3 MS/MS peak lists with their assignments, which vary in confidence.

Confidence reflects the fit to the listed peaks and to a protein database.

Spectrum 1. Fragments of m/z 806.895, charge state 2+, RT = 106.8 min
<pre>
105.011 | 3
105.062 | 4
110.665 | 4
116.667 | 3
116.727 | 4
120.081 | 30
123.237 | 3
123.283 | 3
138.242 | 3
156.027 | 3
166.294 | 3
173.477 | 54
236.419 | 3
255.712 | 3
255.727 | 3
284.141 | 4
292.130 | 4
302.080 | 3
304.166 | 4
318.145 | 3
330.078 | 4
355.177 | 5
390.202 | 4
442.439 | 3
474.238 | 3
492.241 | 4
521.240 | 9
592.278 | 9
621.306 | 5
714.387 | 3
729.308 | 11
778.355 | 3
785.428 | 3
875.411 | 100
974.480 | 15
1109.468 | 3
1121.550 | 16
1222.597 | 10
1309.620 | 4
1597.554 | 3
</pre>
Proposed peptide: VGFSTFVPWAMQDK, 99%
Mods: none
Formula: C76H109N17O20S
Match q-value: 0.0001
Protein match: Amino acid ABC transporter, periplasmic amino acid-binding protein (DVU_0675, Q72EA3)
Position in protein: 46-59
Measured neutral mass: 1611.775 Da
Peak assignments: {"120.081": "immonium F", "284.141": "int PW", "292.130": "int GFS", "304.166": "b3", "355.177": "int PWA", "390.202": "y3", "474.238": "b5-18", "521.240": "y4", "592.278": "y5", "621.306": "b6-18", "729.308": "int PWAMQD", "778.355": "y6", "875.411": "y7", "974.480": "y8", "1121.550": "y9", "1222.597": "y10", "1309.620": "y11"}

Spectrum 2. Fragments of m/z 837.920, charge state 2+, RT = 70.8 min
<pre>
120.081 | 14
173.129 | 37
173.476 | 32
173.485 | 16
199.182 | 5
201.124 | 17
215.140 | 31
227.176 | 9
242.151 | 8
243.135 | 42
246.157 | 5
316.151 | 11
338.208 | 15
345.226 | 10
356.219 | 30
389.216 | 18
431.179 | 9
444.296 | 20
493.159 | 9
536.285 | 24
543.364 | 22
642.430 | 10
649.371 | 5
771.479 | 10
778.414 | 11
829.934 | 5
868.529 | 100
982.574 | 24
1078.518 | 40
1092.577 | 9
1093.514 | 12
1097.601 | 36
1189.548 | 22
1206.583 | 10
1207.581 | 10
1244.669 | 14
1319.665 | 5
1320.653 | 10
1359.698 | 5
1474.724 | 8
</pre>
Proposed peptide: SLDDFDNPEVVVVAR, 99%
Mods: none
Formula: C73H115N19O26
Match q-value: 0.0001
Protein match: Amino acid ABC transporter, periplasmic amino acid-binding protein (DVU_0675, Q72EA3)
Position in protein: 143-157
Measured neutral mass: 1673.825 Da
Peak assignments: {"120.081": "immonium F", "173.129": "a2", "201.124": "b2", "246.157": "y2", "316.151": "b3", "345.226": "y3", "431.179": "b4", "444.296": "y4", "493.159": "int DDFD", "543.364": "y5", "642.430": "y6", "771.479": "y7", "868.529": "y8", "982.574": "y9", "1097.601": "y10", "1244.669": "y11", "1359.698": "y12", "1474.724": "y13"}

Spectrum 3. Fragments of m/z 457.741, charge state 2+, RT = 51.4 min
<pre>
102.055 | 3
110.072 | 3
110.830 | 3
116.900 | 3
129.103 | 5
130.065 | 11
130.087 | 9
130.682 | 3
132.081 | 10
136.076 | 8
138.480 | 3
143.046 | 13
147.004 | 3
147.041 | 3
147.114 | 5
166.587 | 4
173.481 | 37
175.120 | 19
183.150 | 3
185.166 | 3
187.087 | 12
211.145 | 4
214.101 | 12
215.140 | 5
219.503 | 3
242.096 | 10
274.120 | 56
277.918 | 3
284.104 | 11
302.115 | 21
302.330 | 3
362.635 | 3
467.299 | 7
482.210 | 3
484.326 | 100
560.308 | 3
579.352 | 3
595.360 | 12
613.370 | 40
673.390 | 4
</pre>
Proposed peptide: DWEPLVR, 75%
Measured neutral mass: 913.467 Da
Peak assignments: {"102.055": "immonium E", "175.120": "y1", "183.150": "int PL-28", "211.145": "int PL", "274.120": "a2", "284.104": "b2-18", "302.115": "b2", "467.299": "y4-17", "484.326": "y4", "595.360": "y5-18", "613.370": "y5"}

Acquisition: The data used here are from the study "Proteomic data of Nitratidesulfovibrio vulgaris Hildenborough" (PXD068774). Species sampled: Nitratidesulfovibrio vulgaris str. Hildenborough. Sample details: strain: Hildenborough DSM 644; material: whole cell pellet; treatment: no sulfamethoxazole; dose: 0 µM; medium: hydrogen, acetate, sulfate; time: day 31, late stationary phase; extract: tryptic digest of crude extract. The digest was prepared with trypsin. Note that the data were acquired on Orbitrap Fusion with HCD fragmentation.